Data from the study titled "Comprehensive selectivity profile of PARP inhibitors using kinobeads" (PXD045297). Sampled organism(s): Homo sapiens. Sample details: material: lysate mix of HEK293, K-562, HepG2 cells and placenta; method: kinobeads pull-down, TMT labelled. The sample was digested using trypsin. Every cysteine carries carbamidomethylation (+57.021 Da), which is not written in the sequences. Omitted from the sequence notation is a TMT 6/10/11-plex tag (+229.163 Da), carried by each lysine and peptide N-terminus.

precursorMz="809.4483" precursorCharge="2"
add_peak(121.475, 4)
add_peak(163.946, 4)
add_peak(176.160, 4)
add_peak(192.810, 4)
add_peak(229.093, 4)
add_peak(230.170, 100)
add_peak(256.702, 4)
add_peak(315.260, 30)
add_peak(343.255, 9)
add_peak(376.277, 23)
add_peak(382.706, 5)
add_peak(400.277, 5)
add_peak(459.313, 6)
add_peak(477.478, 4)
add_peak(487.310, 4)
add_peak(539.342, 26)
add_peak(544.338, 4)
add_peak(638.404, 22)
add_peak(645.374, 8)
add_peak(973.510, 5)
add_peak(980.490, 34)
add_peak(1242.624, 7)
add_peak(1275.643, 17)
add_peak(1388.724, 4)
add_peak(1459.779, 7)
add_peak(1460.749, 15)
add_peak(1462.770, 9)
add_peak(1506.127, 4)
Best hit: IGSGTYGDVYK
Posterior probability: 0.99
Molecular formula: C68[13C]8H118N14[15N]2O22 | Monoisotopic mass: 1616.8816 Da | Precursor error: +0.3 ppm | Protein match: Mitogen-activated protein kinase kinase kinase kinase 3 (MAP4K3, Q8IVH8) | Residues whose order the peaks leave open: Y6-D8
Peak assignments: 230.170 [whole tag]; 315.260 [a1]; 343.255 [b1]; 376.277 [y1]; 400.277 [b2]; 459.313 [a3]; 487.310 [b3]; 539.342 [y2]; 544.338 [b4]; 638.404 [y3]; 645.374 [b5]; 973.510 [y6]; 980.490 [b8]; 1242.624 [b10]; 1275.643 [y10]